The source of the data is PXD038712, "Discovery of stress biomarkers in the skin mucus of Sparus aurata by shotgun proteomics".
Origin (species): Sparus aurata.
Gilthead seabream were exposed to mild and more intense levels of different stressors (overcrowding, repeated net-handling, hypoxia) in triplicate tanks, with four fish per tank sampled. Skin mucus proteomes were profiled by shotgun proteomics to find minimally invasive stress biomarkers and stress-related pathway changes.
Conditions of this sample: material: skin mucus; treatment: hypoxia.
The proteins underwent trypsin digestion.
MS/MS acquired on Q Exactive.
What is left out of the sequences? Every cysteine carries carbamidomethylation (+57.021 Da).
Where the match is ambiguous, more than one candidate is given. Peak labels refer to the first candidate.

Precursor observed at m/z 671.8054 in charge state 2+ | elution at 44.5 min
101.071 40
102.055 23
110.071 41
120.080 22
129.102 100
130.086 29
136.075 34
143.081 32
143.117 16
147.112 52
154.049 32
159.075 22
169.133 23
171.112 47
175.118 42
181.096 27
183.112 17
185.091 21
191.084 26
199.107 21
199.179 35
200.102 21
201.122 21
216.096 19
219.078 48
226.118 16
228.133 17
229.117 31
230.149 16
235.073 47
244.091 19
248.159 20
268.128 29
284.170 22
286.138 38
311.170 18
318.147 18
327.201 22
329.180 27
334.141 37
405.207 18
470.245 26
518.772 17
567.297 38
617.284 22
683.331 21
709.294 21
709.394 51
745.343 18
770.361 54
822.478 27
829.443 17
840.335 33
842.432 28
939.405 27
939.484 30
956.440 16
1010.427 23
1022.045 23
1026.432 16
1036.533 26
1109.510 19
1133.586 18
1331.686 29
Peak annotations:
y(1)+ +K	147.112
y(2)+ +T	248.159
y(6)+	683.331
y(7)+ +S	770.361
y(8)+ +W	956.440
b(2)+ +TG	159.075
y(1)-H2O+	129.102
y(1)-NH3+	130.086
y(2)-H2O+	230.149
immonium F	120.080
Call: TGNNWSSSNFTK
Chance of being right: 0.99
Could also be: none close
Modified residues: none
Elemental formula: C57H83N17O21
Monoisotopic mass: 1341.5949 Da
Matched intensity: 20%
Bonds covered: 6 of 11
From protein: Poly [ADP-ribose] polymerase (PARP1, A0A671XE96)
Protein positions: 622-633
Organism: Sparus aurata
Measured neutral mass: 1341.596 Da